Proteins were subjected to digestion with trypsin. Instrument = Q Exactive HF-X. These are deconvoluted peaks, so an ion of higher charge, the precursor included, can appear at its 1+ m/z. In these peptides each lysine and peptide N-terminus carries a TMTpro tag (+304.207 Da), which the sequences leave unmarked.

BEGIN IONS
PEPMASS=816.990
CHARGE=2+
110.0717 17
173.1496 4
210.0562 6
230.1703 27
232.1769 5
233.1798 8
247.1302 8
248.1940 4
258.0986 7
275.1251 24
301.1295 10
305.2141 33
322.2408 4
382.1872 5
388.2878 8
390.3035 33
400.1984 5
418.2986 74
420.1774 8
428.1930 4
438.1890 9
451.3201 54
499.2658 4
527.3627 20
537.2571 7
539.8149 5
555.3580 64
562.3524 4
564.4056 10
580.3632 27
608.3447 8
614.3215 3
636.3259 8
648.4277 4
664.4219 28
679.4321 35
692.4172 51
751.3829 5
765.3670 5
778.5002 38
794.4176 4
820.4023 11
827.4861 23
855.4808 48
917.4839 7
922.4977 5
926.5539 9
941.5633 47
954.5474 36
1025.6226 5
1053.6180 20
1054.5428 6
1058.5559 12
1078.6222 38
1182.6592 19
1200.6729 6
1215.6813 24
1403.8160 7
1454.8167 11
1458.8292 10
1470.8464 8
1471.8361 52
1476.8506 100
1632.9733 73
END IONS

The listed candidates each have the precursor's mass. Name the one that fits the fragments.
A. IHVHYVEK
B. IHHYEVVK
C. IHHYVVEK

Selected: C, IHHYVVEK.

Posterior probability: 99%
Assigned peaks: 418.2986: b1; 1632.9733: parent; 555.3580: b2; 451.3201: y1; 692.4172: b3; 855.4808: b4; 941.5633: y5; 1078.6222: y6; 778.5002: y4; 954.5474: b5; 679.4321: y3; 305.2141: cleaved tag; 390.3035: a1; 664.4219: a3; 580.3632: y2; 1215.6813: y7; 275.1251: internal HH; 827.4861: a4; 527.3627: a2; 1053.6180: b6; 1182.6592: b7; 110.0717: Imm-H; 301.1295: internal HY; 438.1890: internal HHY; 926.5539: a5; 608.3447: y7++; 247.1302: internal HH-CO; 537.2571: internal HHYV; 1025.6226: a6; 400.1984: internal HYV; 539.8149: y6++; 562.3524: y2-H2O; 499.2658: internal HYVV